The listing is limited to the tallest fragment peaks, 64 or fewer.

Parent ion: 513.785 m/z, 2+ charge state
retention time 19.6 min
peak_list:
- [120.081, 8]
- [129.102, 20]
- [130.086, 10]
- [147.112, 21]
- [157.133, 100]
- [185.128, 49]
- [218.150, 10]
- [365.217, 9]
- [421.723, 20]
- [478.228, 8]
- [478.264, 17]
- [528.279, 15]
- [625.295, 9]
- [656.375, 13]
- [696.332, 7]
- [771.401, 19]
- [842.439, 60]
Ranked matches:
- ALADKYFAK, 99%
PTMs: none; Molecular formula: C49H75N11O13; Monoisotopic mass: 1025.5546 Da; Share of listed intensity explained: 96%; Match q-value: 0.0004; Protein's organism: Escherichia coli; Measured neutral mass: 1025.555 Da; Order taken from the database: none
Annotated peaks: 157.13 is a2, 842.44 is y7, 185.13 is b2, 147.11 is y1, 129.10 is y1-H2O, 421.72 is y7²⁺, 771.40 is y6, 478.26 is y8²⁺, 528.28 is y4, 656.38 is y5, 218.15 is y2, 130.09 is y1-NH3, 365.22 is y3, 120.08 is immonium F, 478.23 is int ADKY

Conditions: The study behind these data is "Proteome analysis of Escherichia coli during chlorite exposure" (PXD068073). Species of origin: Escherichia coli. Escherichia coli Spy chaperone was purified and analysed by mass spectrometry for methionine oxidation. Purified Spy was left untreated, oxidised in vitro with H2O2, or oxidised and then treated with MsrP. The design tests whether MsrP reduces Spy methionine sulfoxide. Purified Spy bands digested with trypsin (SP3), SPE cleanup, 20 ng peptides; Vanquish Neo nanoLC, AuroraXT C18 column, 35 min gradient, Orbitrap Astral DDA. Cleaved with trypsin. Instrument of acquisition: Orbitrap Astral.